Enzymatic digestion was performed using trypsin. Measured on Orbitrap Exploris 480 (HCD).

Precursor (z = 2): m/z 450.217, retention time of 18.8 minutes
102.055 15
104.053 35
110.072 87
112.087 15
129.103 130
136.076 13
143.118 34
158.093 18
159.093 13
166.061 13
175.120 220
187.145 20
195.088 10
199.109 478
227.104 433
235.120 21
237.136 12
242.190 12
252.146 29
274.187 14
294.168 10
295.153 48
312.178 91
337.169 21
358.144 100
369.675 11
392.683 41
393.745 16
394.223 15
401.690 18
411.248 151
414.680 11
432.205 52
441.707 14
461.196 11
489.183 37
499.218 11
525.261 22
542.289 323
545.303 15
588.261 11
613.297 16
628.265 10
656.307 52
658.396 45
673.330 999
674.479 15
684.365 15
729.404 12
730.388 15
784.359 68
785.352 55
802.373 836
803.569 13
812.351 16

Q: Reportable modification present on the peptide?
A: Modifications to report: none.

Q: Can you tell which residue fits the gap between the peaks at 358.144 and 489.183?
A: With a residue mass of 131.040, methionine (M) matches the gap of 131.039.

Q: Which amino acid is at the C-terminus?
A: Arginine (R).

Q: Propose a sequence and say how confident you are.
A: PEMMVHR (high)

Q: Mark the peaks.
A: 175.120 -> y1 | 312.178 -> y2 | 411.248 -> y3 | 542.289 -> y4 | 673.330 -> y5 | 337.169 -> y5^2 | 802.373 -> y6 | 401.690 -> y6^2 | 227.104 -> b2 | 358.144 -> b3 | 489.183 -> b4 | 158.093 -> y1-NH3 | 294.168 -> y2-H2O | 295.153 -> y2-NH3 | 394.223 -> y3-NH3 | 525.261 -> y4-NH3 | 656.307 -> y5-NH3 | 784.359 -> y6-H2O | 785.352 -> y6-NH3 | 392.683 -> y6-H2O^2 | 199.109 -> a2 | 441.707 -> prec-NH3^2 | 237.136 -> internal VH | 499.218 -> internal MMVH | 102.055 -> E immonium | 104.053 -> M immonium | 110.072 -> H immonium | 112.087 -> R-NH3 immonium

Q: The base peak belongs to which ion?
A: mz=673.330; ion=y5; description=the last 5 residues (MMVHR), charge 1+

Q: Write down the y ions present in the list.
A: y1, y2, y3, y4, y5 and y6.

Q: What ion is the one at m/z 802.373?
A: m/z 802.373, ion y6, the last 6 residues (EMMVHR), charge 1+.